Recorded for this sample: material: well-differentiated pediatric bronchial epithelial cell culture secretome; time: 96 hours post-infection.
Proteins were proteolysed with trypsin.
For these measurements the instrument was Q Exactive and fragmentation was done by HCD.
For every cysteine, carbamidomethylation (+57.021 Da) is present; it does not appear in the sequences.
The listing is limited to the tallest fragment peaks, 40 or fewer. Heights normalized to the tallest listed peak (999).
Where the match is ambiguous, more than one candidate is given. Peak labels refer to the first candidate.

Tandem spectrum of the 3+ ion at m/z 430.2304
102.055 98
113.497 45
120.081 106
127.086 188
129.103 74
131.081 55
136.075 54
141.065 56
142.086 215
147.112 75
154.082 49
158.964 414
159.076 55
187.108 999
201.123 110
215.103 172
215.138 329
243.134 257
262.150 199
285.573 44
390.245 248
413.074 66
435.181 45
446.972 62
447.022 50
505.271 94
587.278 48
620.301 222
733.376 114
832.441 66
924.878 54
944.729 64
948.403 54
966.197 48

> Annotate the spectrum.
[(187.108, "a(2)"), (215.138, "LE-28 internal"), (243.134, "LE internal"), (390.245, "y(3)"), (620.301, "y(5)"), (215.103, "b(2)"), (733.376, "y(6)"), (102.055, "immonium E"), (505.271, "y(4)"), (147.112, "y(1)"), (129.103, "y(1)-18"), (832.441, "y(7)")]

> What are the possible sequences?
DVLEVLDDSRK
ID confidence: 99%

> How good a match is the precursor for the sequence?
Theoretical m/z 430.2296; mass error +1.8 ppm.

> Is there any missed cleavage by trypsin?
1 left uncut: after R10.

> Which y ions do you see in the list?
y1, y3, y4, y5, y6 and y7.